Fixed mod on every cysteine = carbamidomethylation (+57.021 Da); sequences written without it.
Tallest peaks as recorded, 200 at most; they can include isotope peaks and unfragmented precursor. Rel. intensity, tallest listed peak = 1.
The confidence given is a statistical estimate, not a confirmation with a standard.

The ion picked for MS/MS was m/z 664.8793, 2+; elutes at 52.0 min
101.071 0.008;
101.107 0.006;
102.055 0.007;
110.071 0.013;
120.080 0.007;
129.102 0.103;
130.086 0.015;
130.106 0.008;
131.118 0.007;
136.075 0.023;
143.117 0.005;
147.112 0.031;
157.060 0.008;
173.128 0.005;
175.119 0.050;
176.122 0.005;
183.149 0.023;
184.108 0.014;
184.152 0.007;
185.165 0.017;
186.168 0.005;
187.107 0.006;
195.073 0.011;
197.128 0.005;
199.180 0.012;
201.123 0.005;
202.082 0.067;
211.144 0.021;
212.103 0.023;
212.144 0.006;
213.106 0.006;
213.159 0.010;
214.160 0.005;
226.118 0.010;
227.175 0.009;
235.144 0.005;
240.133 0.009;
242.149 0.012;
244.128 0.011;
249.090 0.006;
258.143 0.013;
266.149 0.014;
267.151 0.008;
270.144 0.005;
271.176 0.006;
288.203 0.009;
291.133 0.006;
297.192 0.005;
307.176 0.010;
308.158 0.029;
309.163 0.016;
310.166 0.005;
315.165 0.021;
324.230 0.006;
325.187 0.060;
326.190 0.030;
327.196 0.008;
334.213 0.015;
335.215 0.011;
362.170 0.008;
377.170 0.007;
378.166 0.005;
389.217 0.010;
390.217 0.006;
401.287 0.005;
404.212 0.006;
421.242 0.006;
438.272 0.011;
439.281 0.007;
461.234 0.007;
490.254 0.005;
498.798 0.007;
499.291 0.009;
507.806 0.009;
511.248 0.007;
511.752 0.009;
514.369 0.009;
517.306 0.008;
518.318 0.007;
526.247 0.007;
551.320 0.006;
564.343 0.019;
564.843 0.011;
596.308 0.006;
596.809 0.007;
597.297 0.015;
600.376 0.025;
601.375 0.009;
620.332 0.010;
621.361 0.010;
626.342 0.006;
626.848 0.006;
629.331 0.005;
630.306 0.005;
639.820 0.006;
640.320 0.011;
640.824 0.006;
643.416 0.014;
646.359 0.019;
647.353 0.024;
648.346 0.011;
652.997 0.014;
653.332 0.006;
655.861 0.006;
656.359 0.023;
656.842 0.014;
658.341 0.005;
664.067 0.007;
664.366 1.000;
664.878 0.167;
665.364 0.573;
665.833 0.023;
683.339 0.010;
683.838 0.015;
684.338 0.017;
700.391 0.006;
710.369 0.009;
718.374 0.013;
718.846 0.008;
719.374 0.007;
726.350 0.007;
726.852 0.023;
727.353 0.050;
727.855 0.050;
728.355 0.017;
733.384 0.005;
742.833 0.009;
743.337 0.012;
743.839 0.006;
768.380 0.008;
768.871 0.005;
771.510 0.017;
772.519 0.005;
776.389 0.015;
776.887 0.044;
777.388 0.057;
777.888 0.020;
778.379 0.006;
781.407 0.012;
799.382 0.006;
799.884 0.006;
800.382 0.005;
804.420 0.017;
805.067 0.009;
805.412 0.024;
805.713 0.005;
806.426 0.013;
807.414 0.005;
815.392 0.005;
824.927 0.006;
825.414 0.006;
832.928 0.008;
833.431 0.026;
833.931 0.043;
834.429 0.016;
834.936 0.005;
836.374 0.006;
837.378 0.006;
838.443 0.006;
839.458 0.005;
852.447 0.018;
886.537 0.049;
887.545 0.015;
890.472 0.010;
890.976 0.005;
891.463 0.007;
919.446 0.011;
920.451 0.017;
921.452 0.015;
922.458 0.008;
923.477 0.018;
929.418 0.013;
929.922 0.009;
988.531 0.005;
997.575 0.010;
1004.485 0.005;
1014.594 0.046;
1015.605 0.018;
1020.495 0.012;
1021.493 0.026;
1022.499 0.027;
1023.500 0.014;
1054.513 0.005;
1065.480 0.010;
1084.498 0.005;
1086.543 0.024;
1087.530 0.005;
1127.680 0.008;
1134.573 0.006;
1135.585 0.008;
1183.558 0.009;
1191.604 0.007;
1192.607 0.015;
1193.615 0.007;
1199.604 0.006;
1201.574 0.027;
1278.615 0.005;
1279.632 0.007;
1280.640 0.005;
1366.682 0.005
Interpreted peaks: 101.07 is immonium Q, 101.11 is immonium K, 102.06 is immonium E, 175.12 is y1, 176.12 is y1 M+1, 202.08 is b2, 271.18 is y2-NH3, 288.20 is y2, 315.17 is b3, 401.29 is y3, 498.80 is y8-H2O 2+, 499.29 is y8-NH3 2+, 507.81 is y8 2+, 514.37 is y4, 564.34 is y9 2+, 564.84 is y9 2+ M+1, 621.36 is y10 2+, 643.42 is y5, 656.36 is precursor-NH3 2+, 664.88 is precursor 2+, 771.51 is y6, 772.52 is y6 M+1, 815.39 is b7, 886.54 is y7, 887.55 is y7 M+1, 997.58 is y8-NH3, 1014.59 is y8, 1015.61 is y8 M+1, 1127.68 is y9
ID: SNIQDKELILR, probability 99%
Elemental formula: C57H101N17O19; Calculated monoisotopic mass: 1327.7460 Da; Matched intensity: 15%; Precursor neutral mass: 1327.744 Da
Probable co-eluting peptide: KDYAAALASYEK, 2+, precursor 665.34. Ions: 147.11 is y1, 244.13 is b2, 526.25 is y4, 710.37 is y6, 733.38 is b7, 781.41 is y7, 804.42 is b8, 852.45 is y8, 891.46 is b9, 923.48 is y9, 1086.54 is y10, 1183.56 is b11, 1201.57 is y11

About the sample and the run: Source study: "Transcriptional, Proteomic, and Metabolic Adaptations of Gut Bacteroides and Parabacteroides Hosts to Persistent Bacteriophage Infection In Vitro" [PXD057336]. Digested with trypsin. Acquired on Orbitrap Exploris 480 with HCD.